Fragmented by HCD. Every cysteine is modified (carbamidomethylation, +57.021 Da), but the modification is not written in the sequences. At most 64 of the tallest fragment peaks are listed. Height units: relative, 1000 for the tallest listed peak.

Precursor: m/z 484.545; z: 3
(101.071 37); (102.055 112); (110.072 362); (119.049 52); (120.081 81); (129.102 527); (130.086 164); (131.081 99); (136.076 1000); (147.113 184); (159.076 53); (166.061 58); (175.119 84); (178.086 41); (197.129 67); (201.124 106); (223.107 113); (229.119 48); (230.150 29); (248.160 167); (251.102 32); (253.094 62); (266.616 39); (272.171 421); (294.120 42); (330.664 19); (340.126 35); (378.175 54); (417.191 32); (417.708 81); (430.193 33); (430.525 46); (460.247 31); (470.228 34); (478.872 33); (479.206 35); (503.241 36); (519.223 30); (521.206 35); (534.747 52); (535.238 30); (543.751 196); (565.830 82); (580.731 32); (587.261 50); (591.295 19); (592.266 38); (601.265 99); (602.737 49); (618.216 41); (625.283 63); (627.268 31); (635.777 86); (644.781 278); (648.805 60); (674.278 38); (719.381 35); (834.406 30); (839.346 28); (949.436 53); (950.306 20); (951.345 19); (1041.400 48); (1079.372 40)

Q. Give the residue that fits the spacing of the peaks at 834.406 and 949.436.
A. That is a gap of 115.030, so it matches aspartate (D) (residue mass 115.027).

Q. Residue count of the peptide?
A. Length: 11 residues.

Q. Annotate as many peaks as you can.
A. y1 +K (147.113), y2 +T (248.160), y5 +RWE (719.381), y6 +D (834.406), y6(2+) (417.708), y7 +D (949.436), y8(2+) +H (543.751), y9(2+) +D (601.265), y10(2+) +S (644.781), y10(3+) (430.193), b2 +YS (251.102), b5 +DHD (618.216), b9(2+) (602.737), y1-H2O (129.102), y1-NH3 (130.086), y2-H2O (230.150), y8-H2O(2+) (534.747), y8-NH3(2+) (535.238), y10-H2O(2+) (635.777), a2 (223.107), precursor-NH3(3+) (478.872), internal DH (253.094), internal SDH (340.126), internal DRWE (587.261), Imm-E (102.055), Imm-H (110.072), Imm-Y (136.076), y10(3+) isotope (430.525), precursor-NH3(3+) isotope (479.206)

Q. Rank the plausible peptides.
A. {"YSDHDDRWETK": "confident, 99%"}